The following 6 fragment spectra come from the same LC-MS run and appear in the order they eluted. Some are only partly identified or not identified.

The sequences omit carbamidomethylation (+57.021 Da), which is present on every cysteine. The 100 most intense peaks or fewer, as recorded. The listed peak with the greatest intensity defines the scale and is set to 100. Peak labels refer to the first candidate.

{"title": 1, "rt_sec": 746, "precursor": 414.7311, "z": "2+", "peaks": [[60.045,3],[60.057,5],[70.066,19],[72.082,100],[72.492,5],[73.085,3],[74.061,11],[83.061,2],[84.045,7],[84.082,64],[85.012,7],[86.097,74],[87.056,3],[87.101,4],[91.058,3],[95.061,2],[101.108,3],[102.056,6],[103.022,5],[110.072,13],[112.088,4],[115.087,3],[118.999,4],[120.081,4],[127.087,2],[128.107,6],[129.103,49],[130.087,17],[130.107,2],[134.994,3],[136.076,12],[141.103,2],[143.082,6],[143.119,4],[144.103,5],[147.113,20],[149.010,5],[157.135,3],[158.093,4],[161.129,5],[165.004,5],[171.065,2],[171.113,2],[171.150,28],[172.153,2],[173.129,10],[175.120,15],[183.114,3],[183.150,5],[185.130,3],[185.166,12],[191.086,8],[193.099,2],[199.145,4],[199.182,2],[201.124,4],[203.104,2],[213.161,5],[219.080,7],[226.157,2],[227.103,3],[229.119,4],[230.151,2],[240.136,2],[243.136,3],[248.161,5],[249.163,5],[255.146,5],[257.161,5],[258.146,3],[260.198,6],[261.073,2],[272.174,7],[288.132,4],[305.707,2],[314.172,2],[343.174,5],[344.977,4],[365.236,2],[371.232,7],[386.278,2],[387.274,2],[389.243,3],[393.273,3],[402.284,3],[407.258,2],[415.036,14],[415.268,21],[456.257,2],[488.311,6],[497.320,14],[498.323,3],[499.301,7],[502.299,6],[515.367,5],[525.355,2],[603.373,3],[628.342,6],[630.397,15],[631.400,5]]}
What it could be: no reliable match

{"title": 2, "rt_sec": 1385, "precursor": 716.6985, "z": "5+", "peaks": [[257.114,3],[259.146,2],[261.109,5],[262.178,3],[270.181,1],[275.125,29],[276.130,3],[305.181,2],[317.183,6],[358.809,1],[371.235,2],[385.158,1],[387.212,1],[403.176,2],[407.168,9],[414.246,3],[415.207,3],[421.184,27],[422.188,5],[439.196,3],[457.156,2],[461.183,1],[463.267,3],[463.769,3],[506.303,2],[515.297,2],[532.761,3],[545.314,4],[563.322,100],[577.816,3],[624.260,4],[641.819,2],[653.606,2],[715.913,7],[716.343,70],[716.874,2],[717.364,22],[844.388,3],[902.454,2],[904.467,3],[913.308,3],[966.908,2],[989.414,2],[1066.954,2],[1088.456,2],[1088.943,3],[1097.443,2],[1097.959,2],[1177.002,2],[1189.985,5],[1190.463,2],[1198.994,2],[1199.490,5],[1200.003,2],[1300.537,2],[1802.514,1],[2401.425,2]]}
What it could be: not identified

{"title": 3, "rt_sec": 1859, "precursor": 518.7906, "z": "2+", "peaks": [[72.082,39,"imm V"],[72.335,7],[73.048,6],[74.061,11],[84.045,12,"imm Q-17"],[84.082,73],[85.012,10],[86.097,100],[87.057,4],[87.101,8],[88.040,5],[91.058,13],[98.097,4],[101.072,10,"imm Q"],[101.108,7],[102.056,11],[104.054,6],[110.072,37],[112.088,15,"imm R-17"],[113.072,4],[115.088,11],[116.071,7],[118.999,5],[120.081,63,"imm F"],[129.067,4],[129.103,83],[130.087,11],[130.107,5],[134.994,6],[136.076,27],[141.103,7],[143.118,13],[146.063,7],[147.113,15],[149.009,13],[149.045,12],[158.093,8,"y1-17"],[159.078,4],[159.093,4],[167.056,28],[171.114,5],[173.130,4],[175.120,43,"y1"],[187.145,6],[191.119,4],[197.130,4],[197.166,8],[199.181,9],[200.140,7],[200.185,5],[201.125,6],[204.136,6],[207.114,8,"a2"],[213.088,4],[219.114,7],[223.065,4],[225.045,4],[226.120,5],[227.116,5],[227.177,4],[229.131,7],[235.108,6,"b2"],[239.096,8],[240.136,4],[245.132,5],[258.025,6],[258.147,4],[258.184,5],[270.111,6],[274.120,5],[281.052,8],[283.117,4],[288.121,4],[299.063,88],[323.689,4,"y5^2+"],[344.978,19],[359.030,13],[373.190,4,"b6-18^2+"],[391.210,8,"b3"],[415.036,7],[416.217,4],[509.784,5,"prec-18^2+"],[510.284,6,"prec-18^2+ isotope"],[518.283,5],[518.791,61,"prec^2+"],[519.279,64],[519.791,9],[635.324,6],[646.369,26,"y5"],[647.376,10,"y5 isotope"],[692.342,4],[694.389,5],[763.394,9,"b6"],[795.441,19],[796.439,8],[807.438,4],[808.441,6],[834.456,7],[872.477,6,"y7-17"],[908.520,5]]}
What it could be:
  FSRPFQVR | less likely

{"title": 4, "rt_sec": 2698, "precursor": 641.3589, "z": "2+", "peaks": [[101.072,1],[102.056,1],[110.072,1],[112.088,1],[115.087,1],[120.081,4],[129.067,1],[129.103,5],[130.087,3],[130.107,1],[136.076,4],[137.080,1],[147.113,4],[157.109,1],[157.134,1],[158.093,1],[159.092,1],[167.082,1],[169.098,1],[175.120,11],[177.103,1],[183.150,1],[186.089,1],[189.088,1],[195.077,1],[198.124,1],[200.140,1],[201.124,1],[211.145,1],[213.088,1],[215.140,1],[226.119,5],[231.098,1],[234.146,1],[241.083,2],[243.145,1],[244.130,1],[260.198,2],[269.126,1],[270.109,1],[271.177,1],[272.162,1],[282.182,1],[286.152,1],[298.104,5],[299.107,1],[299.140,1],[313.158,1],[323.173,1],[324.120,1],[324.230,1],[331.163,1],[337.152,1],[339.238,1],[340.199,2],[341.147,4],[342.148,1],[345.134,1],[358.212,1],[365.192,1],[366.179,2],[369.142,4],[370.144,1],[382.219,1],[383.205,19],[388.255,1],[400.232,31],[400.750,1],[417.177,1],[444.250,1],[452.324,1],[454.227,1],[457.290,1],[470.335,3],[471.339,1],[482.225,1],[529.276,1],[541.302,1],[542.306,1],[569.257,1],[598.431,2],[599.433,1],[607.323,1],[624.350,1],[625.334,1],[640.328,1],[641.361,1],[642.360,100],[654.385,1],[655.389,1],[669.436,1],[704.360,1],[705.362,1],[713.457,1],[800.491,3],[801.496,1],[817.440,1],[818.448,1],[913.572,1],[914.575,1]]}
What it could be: no confident match

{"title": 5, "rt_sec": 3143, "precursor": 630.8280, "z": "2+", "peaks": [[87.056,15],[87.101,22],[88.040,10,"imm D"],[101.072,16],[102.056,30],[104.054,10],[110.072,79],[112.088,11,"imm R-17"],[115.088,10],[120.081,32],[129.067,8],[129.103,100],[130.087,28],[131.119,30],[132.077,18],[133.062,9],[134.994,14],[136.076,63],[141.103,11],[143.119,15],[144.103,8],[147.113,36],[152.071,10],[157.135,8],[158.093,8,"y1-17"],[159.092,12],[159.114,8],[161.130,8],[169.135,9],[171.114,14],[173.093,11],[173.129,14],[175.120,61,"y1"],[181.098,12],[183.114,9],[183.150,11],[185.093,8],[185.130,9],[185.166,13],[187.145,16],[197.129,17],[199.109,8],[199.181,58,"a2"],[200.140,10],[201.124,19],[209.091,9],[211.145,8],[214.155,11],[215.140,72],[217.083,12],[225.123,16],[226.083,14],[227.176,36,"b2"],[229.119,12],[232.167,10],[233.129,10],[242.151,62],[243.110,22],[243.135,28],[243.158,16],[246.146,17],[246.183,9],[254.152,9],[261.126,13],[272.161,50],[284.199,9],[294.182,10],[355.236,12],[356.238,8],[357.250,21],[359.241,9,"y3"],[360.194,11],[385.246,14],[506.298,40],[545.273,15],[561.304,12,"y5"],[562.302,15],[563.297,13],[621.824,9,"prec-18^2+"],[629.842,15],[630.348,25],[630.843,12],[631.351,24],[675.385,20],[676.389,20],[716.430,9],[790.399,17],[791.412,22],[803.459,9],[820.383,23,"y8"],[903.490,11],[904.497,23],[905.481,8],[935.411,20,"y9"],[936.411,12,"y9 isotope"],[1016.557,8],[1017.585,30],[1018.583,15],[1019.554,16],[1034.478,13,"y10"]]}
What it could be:
  LLVDGSDSDALR | highly likely
Monoisotopic mass: 1259.6357 Da

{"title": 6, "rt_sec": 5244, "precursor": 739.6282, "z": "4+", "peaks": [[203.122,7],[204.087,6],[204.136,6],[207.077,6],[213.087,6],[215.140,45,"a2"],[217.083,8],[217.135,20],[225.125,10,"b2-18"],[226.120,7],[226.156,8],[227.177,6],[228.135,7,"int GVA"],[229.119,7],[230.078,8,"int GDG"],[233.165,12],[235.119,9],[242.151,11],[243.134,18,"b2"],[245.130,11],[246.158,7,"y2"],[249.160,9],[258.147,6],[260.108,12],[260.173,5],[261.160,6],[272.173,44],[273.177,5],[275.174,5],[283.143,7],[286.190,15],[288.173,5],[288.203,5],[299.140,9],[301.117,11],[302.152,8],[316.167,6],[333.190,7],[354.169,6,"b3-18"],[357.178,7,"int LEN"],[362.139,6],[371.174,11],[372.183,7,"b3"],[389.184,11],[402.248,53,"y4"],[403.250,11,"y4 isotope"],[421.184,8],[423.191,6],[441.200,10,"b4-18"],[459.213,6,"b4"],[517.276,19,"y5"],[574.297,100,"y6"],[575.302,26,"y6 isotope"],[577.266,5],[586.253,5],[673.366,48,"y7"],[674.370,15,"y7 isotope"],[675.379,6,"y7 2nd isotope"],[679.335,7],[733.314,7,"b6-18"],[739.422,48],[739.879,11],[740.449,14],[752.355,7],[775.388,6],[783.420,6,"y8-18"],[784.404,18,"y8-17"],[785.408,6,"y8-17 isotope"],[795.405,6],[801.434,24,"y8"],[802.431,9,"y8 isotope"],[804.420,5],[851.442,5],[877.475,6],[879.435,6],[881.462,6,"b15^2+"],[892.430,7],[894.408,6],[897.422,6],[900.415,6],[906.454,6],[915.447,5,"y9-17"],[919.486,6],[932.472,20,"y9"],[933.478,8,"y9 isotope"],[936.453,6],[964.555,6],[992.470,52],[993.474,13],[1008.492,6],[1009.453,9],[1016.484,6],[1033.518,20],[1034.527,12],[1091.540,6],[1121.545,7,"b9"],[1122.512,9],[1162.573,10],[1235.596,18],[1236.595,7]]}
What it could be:
  EIESYEEKLKLENVGYVMQVGDGVAR | highly likely
Monoisotopic mass: 2954.4695 Da

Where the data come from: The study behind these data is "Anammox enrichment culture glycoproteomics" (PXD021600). Organisms in this study: Candidatus Kuenenia stuttgartensis and Candidatus Brocadia sapporoensis. Recorded for this sample: material: enrichment culture biomass. The enzyme used for digestion was trypsin. These are HCD spectra acquired on Q Exactive.